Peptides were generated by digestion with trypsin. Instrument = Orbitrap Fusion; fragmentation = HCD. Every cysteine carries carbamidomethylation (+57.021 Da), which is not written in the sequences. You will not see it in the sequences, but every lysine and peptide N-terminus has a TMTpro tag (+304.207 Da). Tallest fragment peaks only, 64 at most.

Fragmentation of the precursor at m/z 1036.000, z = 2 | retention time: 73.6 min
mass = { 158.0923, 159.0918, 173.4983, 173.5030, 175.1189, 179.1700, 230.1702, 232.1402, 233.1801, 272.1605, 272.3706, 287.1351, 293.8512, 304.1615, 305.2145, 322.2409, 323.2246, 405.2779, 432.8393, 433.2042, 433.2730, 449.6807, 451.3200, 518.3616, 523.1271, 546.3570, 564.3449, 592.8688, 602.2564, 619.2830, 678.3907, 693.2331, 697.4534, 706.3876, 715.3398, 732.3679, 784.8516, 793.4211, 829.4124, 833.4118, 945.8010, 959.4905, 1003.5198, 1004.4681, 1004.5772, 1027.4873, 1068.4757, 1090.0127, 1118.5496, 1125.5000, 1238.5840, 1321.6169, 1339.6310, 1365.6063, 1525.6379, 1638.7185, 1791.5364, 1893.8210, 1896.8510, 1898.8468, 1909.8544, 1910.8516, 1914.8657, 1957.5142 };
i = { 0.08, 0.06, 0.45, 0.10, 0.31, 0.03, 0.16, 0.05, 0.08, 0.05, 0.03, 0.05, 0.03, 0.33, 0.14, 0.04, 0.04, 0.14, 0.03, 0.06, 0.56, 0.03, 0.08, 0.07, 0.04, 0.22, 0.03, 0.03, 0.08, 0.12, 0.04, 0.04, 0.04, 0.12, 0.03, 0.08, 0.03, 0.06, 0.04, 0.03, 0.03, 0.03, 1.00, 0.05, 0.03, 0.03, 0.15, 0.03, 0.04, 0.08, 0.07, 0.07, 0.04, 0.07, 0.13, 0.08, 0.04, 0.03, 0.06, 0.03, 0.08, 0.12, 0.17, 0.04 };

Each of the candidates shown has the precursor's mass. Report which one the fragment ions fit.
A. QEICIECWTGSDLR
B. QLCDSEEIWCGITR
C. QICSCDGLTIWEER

Candidate C. b and y ions matched to peaks: 4 for A, 8 for B and 19 for C.

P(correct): 99%
Peak annotations:
  158.0923 y1-NH3
  159.0918 imm(W)
  175.1189 y1
  272.1605 internal GLT
  287.1351 y2-NH3
  304.1615 y2
  305.2145 cleaved tag
  405.2779 a1
  433.2042 y3
  433.2730 b1
  518.3616 a2
  523.1271 internal CSCD
  546.3570 b2
  602.2564 y4-NH3
  619.2830 y4
  678.3907 a3
  706.3876 b3
  715.3398 y5-NH3
  732.3679 y5
  793.4211 b4
  833.4118 y6
  1003.5198 y8
  1027.4873 precursor-NH3++
  1068.4757 b6
  1118.5496 y9
  1125.5000 b7
  1238.5840 b8
  1321.6169 b9-H2O
  1339.6310 b9
  1365.6063 y11
  1525.6379 y12
  1638.7185 y13